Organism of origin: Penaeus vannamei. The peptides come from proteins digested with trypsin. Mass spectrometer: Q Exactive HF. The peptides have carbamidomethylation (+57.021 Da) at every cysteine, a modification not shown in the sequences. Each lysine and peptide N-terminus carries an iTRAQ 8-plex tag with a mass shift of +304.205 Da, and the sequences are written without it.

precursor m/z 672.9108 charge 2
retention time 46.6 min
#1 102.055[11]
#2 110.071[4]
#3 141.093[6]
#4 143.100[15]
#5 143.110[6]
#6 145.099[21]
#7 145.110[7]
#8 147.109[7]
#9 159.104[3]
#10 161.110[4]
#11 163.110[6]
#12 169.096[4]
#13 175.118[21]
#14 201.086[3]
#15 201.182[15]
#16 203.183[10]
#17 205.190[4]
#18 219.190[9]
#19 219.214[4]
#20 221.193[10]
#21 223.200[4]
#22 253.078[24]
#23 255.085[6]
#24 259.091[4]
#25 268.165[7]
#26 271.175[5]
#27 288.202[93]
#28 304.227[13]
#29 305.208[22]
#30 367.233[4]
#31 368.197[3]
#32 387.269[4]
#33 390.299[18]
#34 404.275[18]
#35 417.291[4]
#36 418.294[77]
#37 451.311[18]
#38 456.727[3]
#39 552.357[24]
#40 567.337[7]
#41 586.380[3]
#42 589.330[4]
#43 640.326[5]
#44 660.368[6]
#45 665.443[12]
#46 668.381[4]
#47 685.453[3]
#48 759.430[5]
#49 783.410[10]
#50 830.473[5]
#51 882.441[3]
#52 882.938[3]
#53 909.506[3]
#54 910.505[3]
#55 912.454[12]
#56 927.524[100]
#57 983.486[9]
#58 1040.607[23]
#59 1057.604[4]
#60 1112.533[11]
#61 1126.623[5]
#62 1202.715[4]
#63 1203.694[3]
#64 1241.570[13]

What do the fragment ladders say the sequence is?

For the precursor at m/z 672.9108 in charge state 2+, the neutral mass is 1343.807 Da.

Stepping through the y ions from the C-terminus, beginning from water plus a proton (19.018):
y1 175.118: +156.100 = R
y2 288.202: +113.084 = L/I
y? 660.368: +372.166 = tentatively W + W
y? 759.430: +99.062 = V
y? 830.473: +71.043 = A
y? 927.524: +97.051 = P
Taking the last y ion from MH+ leaves 417.29 = L/I with the terminal +304.21

The b-ion series, read from the N-terminus, with a start of 1.007 (one proton):
b1 418.294: +417.287 = L/I with the terminal +304.21
b3 586.380: +168.086 = a gap that may be A + P (this step gives no order)
b4 685.453: +99.073 = V
b? 1057.604: +372.151 = tentatively W + W
From the end of the b ladder to the whole peptide (MH+, less water): 269.20 = a gap that may be L/I + R (this step gives no order)

These steps get as far as LPAV{372.151}LR, leaving the gaps open. Leu and Ile weigh the same, so both are written L.

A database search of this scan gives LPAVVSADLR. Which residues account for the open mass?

372.151 = VSAD (calculated 372.164)
The peptide's calculated mass is 1343.808 Da.

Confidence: 0.98
Matched peaks:
175.118 → y1
288.202 → y2
660.368 → y6
759.430 → y7
830.473 → y8
927.524 → y9
418.294 → b1
586.380 → b3
685.453 → b4
1057.604 → b8
271.175 → y2-NH3
909.506 → y9-H2O
910.505 → y9-NH3
390.299 → a1
169.096 → int(PA)
268.165 → int(PAV)
367.233 → int(PAVV)